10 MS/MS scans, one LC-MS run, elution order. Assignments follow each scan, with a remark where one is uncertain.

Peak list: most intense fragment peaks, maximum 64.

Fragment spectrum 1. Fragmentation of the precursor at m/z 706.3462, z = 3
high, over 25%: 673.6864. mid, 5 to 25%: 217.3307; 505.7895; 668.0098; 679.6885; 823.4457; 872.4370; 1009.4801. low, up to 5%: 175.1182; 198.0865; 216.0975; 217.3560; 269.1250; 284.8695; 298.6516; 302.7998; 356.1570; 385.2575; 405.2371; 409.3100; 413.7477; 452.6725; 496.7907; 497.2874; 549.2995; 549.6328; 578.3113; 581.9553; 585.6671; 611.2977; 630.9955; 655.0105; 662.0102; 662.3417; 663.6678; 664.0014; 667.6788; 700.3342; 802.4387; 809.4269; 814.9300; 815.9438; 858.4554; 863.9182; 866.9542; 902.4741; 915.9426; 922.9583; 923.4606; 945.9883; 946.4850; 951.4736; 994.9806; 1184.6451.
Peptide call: GASASPQGRQS[Phospho]PSPSTRPIR
Conf.: 0.75
Lower-ranked matches: something else (0.25)
Matched peaks: 175.1182: y1, 198.0865: b3-H2O, 216.0975: b3, 269.1250: b4-H2O, 356.1570: b5-H2O, 385.2575: y3, 405.2371: y7-NH3++, 413.7477: y7++, 496.7907: y9-H2O++, 505.7895: y9++, 673.6864: parent-H3PO4+++, 700.3342: parent-H2O+++, 823.4457: y15-H3PO4++, 863.9182: y15-NH3++, 866.9542: y16-H3PO4++, 872.4370: y15++, 902.4741: y17-H3PO4++, 915.9426: y16++, 922.9583: b19-H3PO4++, 923.4606: b19-H3PO4++ iso1, 945.9883: y18-H3PO4++, 946.4850: y18-H3PO4++ iso1, 951.4736: y17++, 994.9806: y18++, 1009.4801: b11-H3PO4

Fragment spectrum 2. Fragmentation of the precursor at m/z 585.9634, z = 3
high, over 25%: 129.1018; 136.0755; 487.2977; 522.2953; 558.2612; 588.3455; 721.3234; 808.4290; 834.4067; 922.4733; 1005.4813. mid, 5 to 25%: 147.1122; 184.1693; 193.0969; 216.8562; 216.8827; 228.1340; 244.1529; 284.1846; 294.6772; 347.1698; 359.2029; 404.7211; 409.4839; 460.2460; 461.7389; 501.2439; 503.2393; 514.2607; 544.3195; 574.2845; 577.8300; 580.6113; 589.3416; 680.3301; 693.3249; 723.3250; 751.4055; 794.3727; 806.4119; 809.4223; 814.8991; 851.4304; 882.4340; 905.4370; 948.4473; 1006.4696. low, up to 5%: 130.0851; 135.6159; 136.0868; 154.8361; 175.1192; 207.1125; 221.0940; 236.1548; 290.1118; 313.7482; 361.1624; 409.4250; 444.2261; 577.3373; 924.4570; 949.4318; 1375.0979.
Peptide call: RQTN[Deamidated]GYLNGYTPSRK
Conf.: 0.90
Lower-ranked matches: RQ[Deamidated]TNGYLNGYTPSRK (0.05)
Modified residues: deamidation on N4
Monoisotopic mass: 1754.8700 Da
Explained intensity: 70%
Cleavages seen: 9 of 14
Order taken from the database: R1-N4, P12-R14
Matched peaks (first sequence): 129.1018: y1-H2O, 130.0851: y1-NH3, 136.0755: imm. Y, 147.1122: y1, 228.1340: internal LN, 244.1529: y4++, 294.6772: y5++, 361.1624: b6++, 404.7211: y7++, 461.7389: y8++, 487.2977: y4, 501.2439: b4, 503.2393: b9++, 558.2612: b5, 588.3455: y5, 693.3249: a6, 721.3234: b6, 751.4055: y6, 806.4119: a7, 808.4290: y7, 834.4067: b7, 905.4370: y8-NH3, 922.4733: y8, 948.4473: b8, 1005.4813: b9

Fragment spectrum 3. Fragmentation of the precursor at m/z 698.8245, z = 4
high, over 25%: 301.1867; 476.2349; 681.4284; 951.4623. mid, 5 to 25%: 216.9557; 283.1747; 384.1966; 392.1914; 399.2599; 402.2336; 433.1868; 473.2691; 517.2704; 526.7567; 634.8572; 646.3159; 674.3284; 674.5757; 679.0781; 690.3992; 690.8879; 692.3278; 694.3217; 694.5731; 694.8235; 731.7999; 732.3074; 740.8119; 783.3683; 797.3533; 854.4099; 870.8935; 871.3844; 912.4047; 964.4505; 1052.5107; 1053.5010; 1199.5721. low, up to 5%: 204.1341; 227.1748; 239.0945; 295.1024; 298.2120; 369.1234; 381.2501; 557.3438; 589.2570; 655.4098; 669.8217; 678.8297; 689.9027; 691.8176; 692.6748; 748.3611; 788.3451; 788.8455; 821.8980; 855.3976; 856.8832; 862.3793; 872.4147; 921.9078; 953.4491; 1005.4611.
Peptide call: RNSSPRS[Phospho]PTNSSEIFTPAHEENVR
Conf.: 0.50
Lower-ranked matches: RNSS[Phospho]PRSPTNSSEIFTPAHEENVR (0.25); RNS[Phospho]SPRSPTNSSEIFTPAHEENVR (0.10)
Matched peaks (first sequence): 384.1966: b7-H3PO4++, 392.1914: y6++, 433.1868: b7++, 476.2349: y8++, 517.2704: y4, 526.7567: y9++, 589.2570: b10++, 646.3159: y5, 674.3284: parent-H3PO4++++, 674.5757: parent-H3PO4++++ iso1, 691.8176: b13-H3PO4++, 694.3217: parent-H2O++++, 694.5731: parent-NH3++++, 694.8235: parent-NH3++++ iso1, 731.7999: b13-H2O++, 732.3074: b13-NH3++, 740.8119: b13++, 748.3611: b14-H3PO4++, 783.3683: y6, 788.3451: b14-H2O++, 788.8455: b14-NH3++, 797.3533: b14++, 821.8980: b15-H3PO4++, 854.4099: y7, 856.8832: y15-NH3++, 862.3793: b15-NH3++, 870.8935: b15++, 872.4147: b16-H3PO4++, 912.4047: b16-H2O++, 951.4623: y8, 964.4505: y17++, 1005.4611: b18++, 1052.5107: y9, 1199.5721: y10

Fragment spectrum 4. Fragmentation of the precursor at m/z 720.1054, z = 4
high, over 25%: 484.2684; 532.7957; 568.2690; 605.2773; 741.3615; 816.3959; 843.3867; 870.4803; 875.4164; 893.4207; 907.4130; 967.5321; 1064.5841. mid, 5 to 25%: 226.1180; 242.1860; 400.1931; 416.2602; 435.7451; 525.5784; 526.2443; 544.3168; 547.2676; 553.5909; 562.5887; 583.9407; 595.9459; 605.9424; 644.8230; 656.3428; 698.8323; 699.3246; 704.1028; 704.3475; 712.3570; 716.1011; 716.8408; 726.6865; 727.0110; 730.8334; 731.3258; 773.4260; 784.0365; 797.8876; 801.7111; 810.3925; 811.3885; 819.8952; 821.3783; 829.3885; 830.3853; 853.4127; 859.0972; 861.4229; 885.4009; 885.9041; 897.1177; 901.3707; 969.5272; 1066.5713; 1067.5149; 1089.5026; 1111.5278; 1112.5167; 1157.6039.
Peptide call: M[Oxidation]LKPQPPQQTS[Phospho]QPQQPPPTQQAVAR
Conf.: 0.40
Lower-ranked matches: M[Oxidation]LKPQPPQQT[Phospho]SQPQQPPPTQQAVAR (0.20); something else (0.40)
Matched peaks (first sequence): 416.2602: y4, 435.7451: y8++, 484.2684: y9++, 532.7957: y10++, 544.3168: y5, 704.1028: parent-CH4SO++++, 704.3475: parent-CH4SO++++ iso1, 730.8334: b12++, 773.4260: y7, 843.3867: b14++, 870.4803: y8, 907.4130: b15++, 967.5321: y9, 1064.5841: y10

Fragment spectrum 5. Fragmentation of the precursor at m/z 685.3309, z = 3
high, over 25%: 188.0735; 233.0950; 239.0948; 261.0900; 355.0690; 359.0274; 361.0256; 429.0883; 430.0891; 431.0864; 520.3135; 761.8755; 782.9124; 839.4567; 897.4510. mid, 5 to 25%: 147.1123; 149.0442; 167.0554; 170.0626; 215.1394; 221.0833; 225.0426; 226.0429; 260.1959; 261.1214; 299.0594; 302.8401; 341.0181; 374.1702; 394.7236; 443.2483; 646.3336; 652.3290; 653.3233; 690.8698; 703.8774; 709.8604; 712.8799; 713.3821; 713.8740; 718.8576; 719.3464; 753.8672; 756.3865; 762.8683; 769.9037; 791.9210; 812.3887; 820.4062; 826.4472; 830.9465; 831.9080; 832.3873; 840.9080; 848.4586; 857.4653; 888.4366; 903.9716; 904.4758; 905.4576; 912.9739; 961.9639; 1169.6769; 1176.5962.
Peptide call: MELGTPLRHSGSTS[Phospho]PYLK
Conf.: 0.35
Lower-ranked matches: MELGTPLRHS[Phospho]GSTSPYLK (0.30); MELGTPLRHSGS[Phospho]TSPYLK (0.20); something else (0.15)
Matched peaks (first sequence): 147.1123: y1, 233.0950: a2, 260.1959: y2, 261.0900: b2, 374.1702: b3, 520.3135: y4, 712.8799: y13-H3PO4++, 713.3821: y13-H3PO4++ iso1, 718.8576: b14-H3PO4++, 761.8755: y13++, 791.9210: y15-H3PO4++, 812.3887: y14++, 831.9080: y15-H2O++, 832.3873: y15-NH3++, 840.9080: y15++, 848.4586: y16-H3PO4++, 888.4366: y16-H2O++, 897.4510: y16++, 905.4576: b17-H3PO4++, 912.9739: y17-H3PO4++, 961.9639: y17++

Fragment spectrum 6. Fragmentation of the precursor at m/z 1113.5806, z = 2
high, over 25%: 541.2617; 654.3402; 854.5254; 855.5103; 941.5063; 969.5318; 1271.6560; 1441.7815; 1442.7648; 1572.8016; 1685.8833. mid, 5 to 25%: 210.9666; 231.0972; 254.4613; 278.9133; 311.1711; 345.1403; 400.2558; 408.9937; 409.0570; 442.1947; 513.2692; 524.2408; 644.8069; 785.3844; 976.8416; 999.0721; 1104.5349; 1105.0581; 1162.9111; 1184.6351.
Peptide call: TENPVIMGLSSQN[Deamidated]GQLRGPVK
Conf.: 0.95
Modified residues: deamidation on N13
Monoisotopic mass: 2225.1474 Da
Explained intensity: 75%
Cleavages seen: 11 of 20
Order taken from the database: T1-E2, G8-L9, S11-Q12, G14-R17, G18-K21
Matched peaks: 231.0972: b2, 311.1711: internal NPV, 345.1403: b3, 400.2558: y4, 442.1947: b4, 513.2692: a5, 524.2408: b5-NH3, 541.2617: b5, 654.3402: b6, 785.3844: b7, 854.5254: y8, 941.5063: y18++, 969.5318: y9, 1105.0581: parent-NH3++, 1184.6351: y11, 1271.6560: y12, 1441.7815: y14, 1572.8016: y15, 1685.8833: y16

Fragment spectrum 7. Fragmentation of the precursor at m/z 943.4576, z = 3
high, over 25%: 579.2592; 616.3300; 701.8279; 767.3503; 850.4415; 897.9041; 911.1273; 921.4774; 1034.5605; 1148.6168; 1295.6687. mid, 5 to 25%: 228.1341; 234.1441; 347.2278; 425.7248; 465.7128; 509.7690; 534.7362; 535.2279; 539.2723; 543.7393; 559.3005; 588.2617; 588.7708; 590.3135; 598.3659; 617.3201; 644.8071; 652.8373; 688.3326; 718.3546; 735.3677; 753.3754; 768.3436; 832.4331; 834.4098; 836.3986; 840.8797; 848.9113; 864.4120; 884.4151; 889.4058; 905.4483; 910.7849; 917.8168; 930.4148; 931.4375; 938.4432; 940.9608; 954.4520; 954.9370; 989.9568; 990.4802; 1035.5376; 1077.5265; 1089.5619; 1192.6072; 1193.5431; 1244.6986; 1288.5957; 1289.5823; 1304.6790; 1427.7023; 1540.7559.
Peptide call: unassigned

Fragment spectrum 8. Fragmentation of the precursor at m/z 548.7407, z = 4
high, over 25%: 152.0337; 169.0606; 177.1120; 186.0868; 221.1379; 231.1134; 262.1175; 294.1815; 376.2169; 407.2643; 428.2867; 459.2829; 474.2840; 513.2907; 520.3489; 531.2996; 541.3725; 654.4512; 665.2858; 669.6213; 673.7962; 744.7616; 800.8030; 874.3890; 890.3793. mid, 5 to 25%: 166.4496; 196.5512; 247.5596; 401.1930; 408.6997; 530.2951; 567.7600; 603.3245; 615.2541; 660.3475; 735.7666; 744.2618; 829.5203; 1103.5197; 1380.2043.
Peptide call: GQFNFDHPDAFDNELIFK + a calcium ion in place of two protons (+37.947 Da) (site open)
Conf.: 0.40
Lower-ranked matches: something else (0.60)
Matched peaks: 169.0606: b2-NH3, 186.0868: b2, 294.1815: y2, 401.1930: y6++, 407.2643: y3, 520.3489: y4, 567.7600: y9++, 665.2858: y11-NH3++, 669.6213: y16+++, 673.7962: y11++

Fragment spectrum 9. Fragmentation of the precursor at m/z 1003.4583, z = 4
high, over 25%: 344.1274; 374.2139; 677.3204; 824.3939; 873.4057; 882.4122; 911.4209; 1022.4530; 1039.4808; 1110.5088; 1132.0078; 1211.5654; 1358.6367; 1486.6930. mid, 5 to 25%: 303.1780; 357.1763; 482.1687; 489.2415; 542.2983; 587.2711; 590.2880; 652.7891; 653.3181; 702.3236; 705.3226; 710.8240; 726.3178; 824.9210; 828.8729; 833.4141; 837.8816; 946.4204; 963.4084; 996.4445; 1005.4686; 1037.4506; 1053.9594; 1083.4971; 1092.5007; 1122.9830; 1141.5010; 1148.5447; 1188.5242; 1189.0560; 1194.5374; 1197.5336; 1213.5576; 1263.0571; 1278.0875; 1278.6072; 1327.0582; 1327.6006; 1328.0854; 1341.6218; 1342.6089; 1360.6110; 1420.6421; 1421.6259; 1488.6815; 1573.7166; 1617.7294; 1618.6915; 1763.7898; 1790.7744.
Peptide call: IRSTST[Phospho]PNVHMVSTTAPMDSSLMQFTAQSFSTDAAGR
Conf.: 0.30
Lower-ranked matches: IRS[Phospho]TSTPNVHMVSTTAPMDSSLMQFTAQSFSTDAAGR (0.30); IRSTS[Phospho]TPNVHMVSTTAPMDSSLMQFTAQSFSTDAAGR (0.25); IRST[Phospho]STPNVHMVSTTAPMDSSLMQFTAQSFSTDAAGR (0.10)
Matched peaks (first sequence): 303.1780: y3, 344.1274: internal PMD, 374.2139: y4, 489.2415: y5, 587.2711: b10++, 590.2880: y6, 652.7891: b11++, 677.3204: y7, 702.3236: b12++, 726.3178: b6, 824.3939: y8, 833.4141: b16-H3PO4++, 837.8816: b15-H2O++, 873.4057: b16-H2O++, 882.4122: b16++, 911.4209: y9, 996.4445: b18++, 1022.4530: y10-NH3, 1039.4808: y10, 1053.9594: b19++, 1092.5007: y11-H2O, 1110.5088: y11, 1132.0078: b21-H2O++, 1148.5447: b22-H3PO4++, 1188.5242: b22-H2O++, 1194.5374: y12-NH3, 1197.5336: b22++, 1211.5654: y12, 1263.0571: b23++, 1278.0875: b24-H3PO4++, 1341.6218: y13-NH3, 1358.6367: y13, 1486.6930: y14, 1573.7166: b14-H2O, 1617.7294: y15, 1763.7898: b16

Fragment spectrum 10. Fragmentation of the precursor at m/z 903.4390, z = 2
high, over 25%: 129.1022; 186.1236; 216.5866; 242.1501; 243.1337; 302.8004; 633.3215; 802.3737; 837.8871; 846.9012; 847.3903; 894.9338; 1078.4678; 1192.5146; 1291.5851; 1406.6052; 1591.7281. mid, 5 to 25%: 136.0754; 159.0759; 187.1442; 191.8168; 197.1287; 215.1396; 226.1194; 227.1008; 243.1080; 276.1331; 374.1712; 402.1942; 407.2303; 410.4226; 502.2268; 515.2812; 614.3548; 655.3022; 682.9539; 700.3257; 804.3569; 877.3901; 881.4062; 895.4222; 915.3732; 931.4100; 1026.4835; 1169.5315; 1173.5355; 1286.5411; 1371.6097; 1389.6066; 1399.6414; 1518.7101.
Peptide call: LTGKDVNFEFPEFQL plus a sodium ion in place of a proton (+21.982 Da), site not determined
Conf.: 0.90
Matched peaks: 159.0759: internal TG, 186.1236: internal GK, 187.1442: a2, 197.1287: b2-H2O, 215.1396: b2, 227.1008: internal PE, 242.1501: y2-H2O, 243.1337: y2-NH3, 276.1331: internal FQ, 374.1712: internal FPE, 402.1942: internal TGKD, 407.2303: y3, 502.2268: internal PEFQ, 515.2812: b5, 614.3548: b6, 633.3215: y5, 700.3257: b12++, 837.8871: b14++, 846.9012: y14++, 894.9338: parent-NH3++, 931.4100: y7, 1026.4835: b9, 1078.4678: y8, 1173.5355: b10, 1192.5146: y9, 1291.5851: y10, 1389.6066: y11-NH3, 1399.6414: b12, 1406.6052: y11, 1591.7281: y13

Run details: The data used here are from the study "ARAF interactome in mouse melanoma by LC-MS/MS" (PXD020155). The analysed material came from Mus musculus. The sample: strain: NRAS-mutated mouse melanoma cells; material: cultured melanoma cells; medium: HAM F-12 with 10% fetal bovine serum; extract: anti-ARAF immunoprecipitation, on-bead tryptic digest. Digestion protease: trypsin. Precursors were fragmented using HCD; instrument: Q Exactive HF-X.